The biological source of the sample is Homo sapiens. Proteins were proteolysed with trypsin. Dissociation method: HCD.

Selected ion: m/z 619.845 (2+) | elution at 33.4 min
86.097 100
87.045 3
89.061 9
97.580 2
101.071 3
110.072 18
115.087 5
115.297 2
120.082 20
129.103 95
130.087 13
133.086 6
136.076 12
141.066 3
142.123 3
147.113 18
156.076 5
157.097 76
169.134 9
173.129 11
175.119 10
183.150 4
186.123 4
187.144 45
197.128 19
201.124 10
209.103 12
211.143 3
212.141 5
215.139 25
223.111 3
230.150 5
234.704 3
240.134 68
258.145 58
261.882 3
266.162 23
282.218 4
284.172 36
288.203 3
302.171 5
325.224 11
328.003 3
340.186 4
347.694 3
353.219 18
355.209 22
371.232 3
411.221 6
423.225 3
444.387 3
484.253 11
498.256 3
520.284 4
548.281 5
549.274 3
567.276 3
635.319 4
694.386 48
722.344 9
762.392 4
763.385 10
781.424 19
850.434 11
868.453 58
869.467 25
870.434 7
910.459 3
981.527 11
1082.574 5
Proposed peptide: (+43.01)-LTISSPLEAHK - probable, 90%
Chemical formula: C54H91N15O18; Calculated mass: 1237.6667 Da; Share of listed intensity explained: 77%; Species: Homo sapiens; Order taken from the database: P6-L7
Annotated peaks: {"86.097": "imm L/I", "110.072": "imm H", "129.103": "a1", "130.087": "y1-NH3", "147.113": "y1", "157.097": "b1", "173.129": "internal-IS-CO", "183.150": "internal-PL-CO", "187.144": "internal-TI-CO", "197.128": "internal-TI-H2O", "201.124": "internal-IS", "209.103": "internal-AH", "211.143": "internal-PL", "215.139": "internal-TI", "230.150": "a2", "240.134": "b2-H2O", "258.145": "b2", "266.162": "y2-H2O", "284.172": "y2", "302.171": "internal-TIS", "340.186": "internal-PLE", "347.694": "y6²⁺", "353.219": "b3-H2O", "355.209": "y3", "371.232": "b3", "484.253": "y4", "548.281": "internal-PLEAH", "694.386": "y6", "781.424": "y7", "868.453": "y8"}